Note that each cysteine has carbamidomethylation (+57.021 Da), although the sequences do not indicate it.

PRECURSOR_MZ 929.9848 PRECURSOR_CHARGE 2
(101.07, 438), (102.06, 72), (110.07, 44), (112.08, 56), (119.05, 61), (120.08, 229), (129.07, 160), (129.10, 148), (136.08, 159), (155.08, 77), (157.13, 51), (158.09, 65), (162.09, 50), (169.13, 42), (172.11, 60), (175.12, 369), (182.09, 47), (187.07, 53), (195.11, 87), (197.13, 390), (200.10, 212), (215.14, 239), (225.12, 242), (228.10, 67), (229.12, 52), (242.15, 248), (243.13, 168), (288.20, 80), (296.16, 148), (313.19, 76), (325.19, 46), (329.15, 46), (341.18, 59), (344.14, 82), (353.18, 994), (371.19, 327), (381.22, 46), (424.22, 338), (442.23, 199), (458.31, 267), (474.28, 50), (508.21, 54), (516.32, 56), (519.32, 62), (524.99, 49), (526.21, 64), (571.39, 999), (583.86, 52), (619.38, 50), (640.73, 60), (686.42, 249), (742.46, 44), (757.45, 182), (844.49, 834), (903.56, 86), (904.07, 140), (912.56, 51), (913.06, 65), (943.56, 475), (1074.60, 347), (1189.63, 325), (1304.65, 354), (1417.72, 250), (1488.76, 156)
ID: ELQALDDMVSADIGILR (confidence 99%)
Modified residues: none
Chemical formula: C79H135N21O28S
Precursor mass error: +2.4 ppm
Bonds covered: 14 of 16
Fragment matches: y5 571.39, b3-H2O 353.18, y8 844.49, y9 943.56, Imm-Q 101.07, y1 175.12, y12 1304.65, y10 1074.60, b4-H2O 424.22, b3 371.19, y11 1189.63, y4 458.31, y13 1417.72, y6 686.42, int(LQ) 242.15, b2-H2O 225.12, a2 215.14, int(QA) 200.10, b4 442.23, y7 757.45, b2 243.13, y14 1488.76, int(LDD) 344.14, y2 288.20, int(LQA) 313.19, a1 102.06, y1-NH3 158.09, int(QA-CO) 172.11, int(AD) 187.07, int(LD) 229.12

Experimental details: This sample is of Homo sapiens origin. Cells stimulated with IL-1beta, fractionated into secreted, cytoplasmic and nuclear fractions; tryptic digests analysed by data-dependent bottom-up LC-MS/MS on a Q Exactive Orbitrap, label-free quantification with MaxQuant. Sample conditions: strain: HUVEC (primary human umbilical vein endothelial cells); material: endothelial cells; treatment: interleukin 1-beta; extract: nuclear protein fraction; method: label-free DDA, Q Exactive. The protease here was trypsin. MS2 fragmentation method: HCD.